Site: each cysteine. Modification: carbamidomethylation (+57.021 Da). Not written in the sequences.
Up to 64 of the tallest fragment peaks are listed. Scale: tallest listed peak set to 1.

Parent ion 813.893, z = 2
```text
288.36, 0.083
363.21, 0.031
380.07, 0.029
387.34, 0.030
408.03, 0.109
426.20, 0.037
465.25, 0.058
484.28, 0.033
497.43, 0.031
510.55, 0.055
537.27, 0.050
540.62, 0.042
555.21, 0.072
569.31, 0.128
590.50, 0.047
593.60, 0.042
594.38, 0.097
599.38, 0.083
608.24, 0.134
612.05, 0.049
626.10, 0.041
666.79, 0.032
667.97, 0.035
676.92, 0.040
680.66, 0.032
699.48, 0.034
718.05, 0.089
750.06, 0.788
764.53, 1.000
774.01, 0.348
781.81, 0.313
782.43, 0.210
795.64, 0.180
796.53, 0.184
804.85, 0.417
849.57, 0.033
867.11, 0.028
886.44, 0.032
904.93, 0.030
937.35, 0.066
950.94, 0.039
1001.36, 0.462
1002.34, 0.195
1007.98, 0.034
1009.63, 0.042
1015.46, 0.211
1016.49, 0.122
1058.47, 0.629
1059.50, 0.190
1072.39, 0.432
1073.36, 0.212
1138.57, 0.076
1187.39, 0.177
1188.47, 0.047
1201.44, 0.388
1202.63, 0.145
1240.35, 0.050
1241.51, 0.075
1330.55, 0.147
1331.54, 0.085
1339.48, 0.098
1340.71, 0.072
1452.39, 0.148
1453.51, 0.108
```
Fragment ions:
- 288.36: y2
- 387.34: y3
- 408.03: b5-H2O
- 426.20: b5
- 569.31: b6
- 608.24: b7-H2O
- 626.10: b7
- 750.06: y14^2
- 804.85: p-H2O^2
- 867.11: b10
- 886.44: y8-H2O
- 1001.36: y9
- 1002.34: y9 M+1
- 1058.47: y10
- 1059.50: y10 M+1
- 1201.44: y11
- 1202.63: y11 M+1
- 1240.35: b13
- 1330.55: y12
- 1331.54: y12 M+1
- 1339.48: b14
- 1452.39: b15
- 1453.51: b15 M+1
Best match: AGPAEE[Methyl]GPSGPM[Oxidation]EVLR
Assignment confidence: more likely than not, 70%
Other contenders: AGPAEEGPSGPM[Oxidation]E[Methyl]VLR (less likely, 15%); another sequence or form (less likely, 15%)
The fragments leave the site open.
Protein match: Protein FAM83H (FAM83H, Q6ZRV2); Location: 948-963; Precursor neutral mass: 1625.771 Da

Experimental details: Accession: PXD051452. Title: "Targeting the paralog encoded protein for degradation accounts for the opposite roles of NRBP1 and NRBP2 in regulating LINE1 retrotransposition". Sample source (organism): Homo sapiens. CHAPS lysis, anti-NRBP1/2 or IgG immunoprecipitation on Protein G Dynabeads, 4–12% Bis-Tris gel, in-gel trypsin digestion; nanoLC C18 on LTQ Orbitrap XL (TOP5) or Orbitrap Elite (TOP25), data-dependent acquisition. Experimental condition: strain: MCF-7; material: cells; extract: immunoprecipitate, in-gel trypsin digest. Proteins were proteolysed with trypsin. Fragment masses are of low resolution, good to about 0.5 m/z.